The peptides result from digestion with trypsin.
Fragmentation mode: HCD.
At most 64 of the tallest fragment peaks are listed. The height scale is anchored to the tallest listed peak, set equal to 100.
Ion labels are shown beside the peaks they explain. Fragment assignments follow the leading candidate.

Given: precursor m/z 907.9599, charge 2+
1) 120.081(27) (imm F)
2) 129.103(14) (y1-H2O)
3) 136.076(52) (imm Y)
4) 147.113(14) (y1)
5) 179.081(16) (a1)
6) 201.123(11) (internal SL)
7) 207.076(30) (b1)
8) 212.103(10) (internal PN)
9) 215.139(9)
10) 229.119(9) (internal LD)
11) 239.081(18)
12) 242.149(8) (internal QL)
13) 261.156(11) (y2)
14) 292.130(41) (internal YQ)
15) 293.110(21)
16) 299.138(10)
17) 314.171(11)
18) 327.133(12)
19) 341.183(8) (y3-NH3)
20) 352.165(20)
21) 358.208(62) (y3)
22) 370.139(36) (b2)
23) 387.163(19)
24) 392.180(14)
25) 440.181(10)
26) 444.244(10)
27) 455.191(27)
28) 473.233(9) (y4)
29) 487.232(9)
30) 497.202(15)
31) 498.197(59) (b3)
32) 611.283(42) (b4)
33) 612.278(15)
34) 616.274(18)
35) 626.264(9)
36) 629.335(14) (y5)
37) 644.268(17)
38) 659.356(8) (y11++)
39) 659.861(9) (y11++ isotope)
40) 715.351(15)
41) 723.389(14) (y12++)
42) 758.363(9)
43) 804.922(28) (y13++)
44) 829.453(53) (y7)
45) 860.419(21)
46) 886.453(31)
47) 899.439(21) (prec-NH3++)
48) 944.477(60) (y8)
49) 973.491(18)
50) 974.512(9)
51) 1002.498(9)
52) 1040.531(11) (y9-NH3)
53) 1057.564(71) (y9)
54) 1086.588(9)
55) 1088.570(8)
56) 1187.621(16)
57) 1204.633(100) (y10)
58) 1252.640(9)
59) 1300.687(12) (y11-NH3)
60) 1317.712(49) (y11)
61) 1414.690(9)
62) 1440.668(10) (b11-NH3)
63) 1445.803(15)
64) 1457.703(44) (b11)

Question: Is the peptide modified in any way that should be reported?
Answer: Yes, it is modified: carbamylation on the N-terminus.

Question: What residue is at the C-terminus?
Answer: Residue: lysine (K).

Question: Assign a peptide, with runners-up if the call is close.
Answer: [Carbamyl]-YYQLFLDSLRDPNK
ID confidence: 99%

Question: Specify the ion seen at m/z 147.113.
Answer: The ion y1 accounts for m/z 147.113: the last residue (K), charge 1+.

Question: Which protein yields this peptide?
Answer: KIF-binding protein (KIFBP, Q96EK5), residues 516 to 529.

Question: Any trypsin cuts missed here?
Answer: 1 missed: after R10.